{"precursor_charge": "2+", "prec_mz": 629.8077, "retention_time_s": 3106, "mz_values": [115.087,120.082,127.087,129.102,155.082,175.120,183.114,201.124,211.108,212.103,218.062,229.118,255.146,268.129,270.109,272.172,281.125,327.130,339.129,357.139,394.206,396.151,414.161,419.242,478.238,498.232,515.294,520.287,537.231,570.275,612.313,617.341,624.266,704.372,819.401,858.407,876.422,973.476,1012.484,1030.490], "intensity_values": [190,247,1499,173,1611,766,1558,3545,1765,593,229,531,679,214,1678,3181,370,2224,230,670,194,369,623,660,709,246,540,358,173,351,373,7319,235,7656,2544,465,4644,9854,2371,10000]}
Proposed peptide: EVGPGDSPTFPR (confidence 99%)
Modifications: none
Precursor error: +1.5 ppm
Bond coverage: 10 of 11
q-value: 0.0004
Protein's organism: Homo sapiens
Explained peaks:
y10	1030.490
y9	973.476
y6	704.372
y5	617.341
y8	876.422
a2	201.124
y2	272.172
y7	819.401
y10-H2O	1012.484
internal GPGD	327.130
b2-H2O	211.108
internal PGD	270.109
internal GP	155.082
internal GP-CO	127.087
y1	175.120
y9-H2O²⁺	478.238
y2-NH3	255.146
internal PGDS	357.139
y3	419.242
internal GPG	212.103
b2	229.118
y8-H2O	858.407
y4	520.287
imm(F)	120.082
b7-H2O	624.266
b3-H2O	268.129
b6-H2O	537.231

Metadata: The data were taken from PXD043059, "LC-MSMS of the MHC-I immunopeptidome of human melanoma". The sample analysed here came from Homo sapiens. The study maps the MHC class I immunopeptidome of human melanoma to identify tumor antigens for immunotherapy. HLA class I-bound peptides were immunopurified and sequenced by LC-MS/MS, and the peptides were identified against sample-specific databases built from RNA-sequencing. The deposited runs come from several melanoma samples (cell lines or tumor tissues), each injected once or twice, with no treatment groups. Experimental condition: extract: MHC class I immunoprecipitated peptides. Take into account that no protease digestion was applied to these peptides. Recorded on orbitrap.